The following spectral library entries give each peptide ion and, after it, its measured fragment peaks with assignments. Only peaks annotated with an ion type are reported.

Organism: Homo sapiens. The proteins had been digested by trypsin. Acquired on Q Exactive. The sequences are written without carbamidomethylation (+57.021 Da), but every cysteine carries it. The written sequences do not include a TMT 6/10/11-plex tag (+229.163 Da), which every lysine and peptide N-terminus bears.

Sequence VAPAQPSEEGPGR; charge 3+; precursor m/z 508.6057
112.087; 2 immonium R-NH3
141.101; 1 int. AP-CO
155.081; 4 int. GP
157.097; 5 int. PS-CO
158.092; 4 y1-NH3
167.081; 3 int. PS-H2O
169.097; 2 int. AP
175.119; 7 y1
185.092; 4 int. PS
189.086; 2 int. SE-CO
215.113; 2 y2-NH3
217.082; 2 int. SE
230.170; 25 intact tag
296.123; 3 int. PSE-H2O
301.243; 16 a1
312.166; 10 y3-NH3
314.134; 2 int. PSE
329.194; 4 y3
329.238; 29 b1
369.187; 7 y4-NH3
372.280; 7 a2
386.214; 24 y4
400.275; 100 b2
443.176; 1 int. PSEE
497.246; 3 y5-H2O
497.327; 10 b3
498.229; 1 y5-NH3
515.256; 9 y5
540.370; 16 a4
568.364; 28 b4
626.287; 2 y6-H2O
644.298; 8 y6
668.428; 4 a5
696.422; 6 b5
713.318; 2 y7-H2O
731.329; 17 y7
810.373; 4 y8-H2O
811.359; 2 y8-NH3
828.382; 26 y8
939.414; 2 y9-NH3
Confidence in the match: 0.99

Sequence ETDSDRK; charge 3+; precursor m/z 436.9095
112.087; 9 immonium R-NH3
230.170; 100 intact tag
266.691; 16 y2++
331.217; 30 a1
359.212; 57 b1
367.721; 14 y4++
376.275; 31 y1
442.249; 4 b2-H2O
460.260; 8 b2
475.759; 4 y6++
515.348; 6 y2-NH3
575.286; 35 b3
630.374; 5 y3-NH3
662.320; 5 b4
777.347; 10 b5
933.456; 4 b6
Confidence in the match: 0.98

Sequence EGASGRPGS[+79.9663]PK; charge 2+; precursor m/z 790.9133
230.170; 77 intact tag
331.218; 9 a1
359.212; 17 b1
376.275; 15 y1
394.217; 5 b6++
416.235; 4 b2
459.276; 5 a3
473.327; 65 y2
487.271; 8 b3
505.764; 11 b9-H3PO4++
542.349; 11 y3-H3PO4
554.290; 6 b10-H3PO4++
562.822; 7 y10-H3PO4++
574.303; 7 b4
631.325; 6 b5
696.423; 15 y5-H3PO4
741.923; 100 parent-H3PO4++
759.431; 4 a6
770.397; 16 b6-NH3
787.425; 18 b6
941.502; 6 b8
1010.518; 32 b9-H3PO4
1107.575; 5 b10-H3PO4
1124.631; 7 y10-H3PO4
Confidence in the match: 0.99

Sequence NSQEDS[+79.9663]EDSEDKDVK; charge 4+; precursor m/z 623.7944
230.170; 100 intact tag
316.217; 8 a1
344.212; 49 b1
376.275; 65 y1
403.249; 23 a2
413.233; 12 b2-H2O
431.244; 56 b2
473.291; 13 int. DK
474.317; 42 y4++
475.343; 51 y2
531.307; 25 a3
531.830; 31 y5++
541.291; 8 b3-H2O
559.302; 63 b3
587.347; 7 y6-H2O++
588.316; 10 int. DKD
590.369; 23 y3
596.351; 16 y6++
630.862; 6 y7-H2O++
639.867; 35 y7++
660.350; 17 a4
671.316; 11 b4-NH3
688.339; 29 b4
697.380; 21 y8++
803.370; 20 b5
872.392; 12 b6-H3PO4
Confidence in the match: 0.98

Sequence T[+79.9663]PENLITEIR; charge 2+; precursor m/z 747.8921
158.092; 11 y1-NH3
175.119; 51 y1
230.170; 100 intact tag
271.176; 18 y2-NH3
288.202; 75 y2
341.145; 30 int. PEN
411.183; 27 b1
454.228; 21 int. PENL
518.293; 11 y4
631.378; 10 y5
653.345; 10 b4-H3PO4
698.901; 7 parent-H3PO4++
744.460; 10 y6
751.322; 8 b4
766.430; 10 b5-H3PO4
858.500; 25 y7
987.542; 22 y8
1084.596; 80 y9
Confidence in the match: 0.99